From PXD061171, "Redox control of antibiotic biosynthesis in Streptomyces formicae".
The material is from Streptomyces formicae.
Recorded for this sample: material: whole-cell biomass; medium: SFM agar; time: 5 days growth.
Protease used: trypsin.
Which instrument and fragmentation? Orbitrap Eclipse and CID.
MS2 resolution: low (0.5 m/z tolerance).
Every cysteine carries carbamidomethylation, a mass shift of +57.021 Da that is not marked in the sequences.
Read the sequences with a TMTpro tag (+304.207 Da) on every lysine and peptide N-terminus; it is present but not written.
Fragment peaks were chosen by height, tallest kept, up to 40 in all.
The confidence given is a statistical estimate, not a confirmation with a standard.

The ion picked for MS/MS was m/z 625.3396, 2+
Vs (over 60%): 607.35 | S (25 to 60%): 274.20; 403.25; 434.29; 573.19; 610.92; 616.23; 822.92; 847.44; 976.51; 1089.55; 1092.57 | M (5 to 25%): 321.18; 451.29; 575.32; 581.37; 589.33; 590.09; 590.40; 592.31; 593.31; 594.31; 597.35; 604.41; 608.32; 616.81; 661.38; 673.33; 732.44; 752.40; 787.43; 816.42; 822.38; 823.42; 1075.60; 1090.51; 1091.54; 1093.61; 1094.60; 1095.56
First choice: EQVADEVR
Posterior probability: 99%
Mods: only the fixed ones
Calculated mass: 1248.6635 Da
Bond coverage: 6 of 7
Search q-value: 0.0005
Species: Streptomyces formicae
Stretches of unproven order: Q2-V3
Ions assigned: 847.44 = b5, 976.51 = b6, 403.25 = y3, 616.23 = prec-H2O(2+), 434.29 = b1, 274.20 = y2, 1075.60 = b7, 816.42 = y7, 589.33 = y5, 732.44 = b4, 661.38 = b3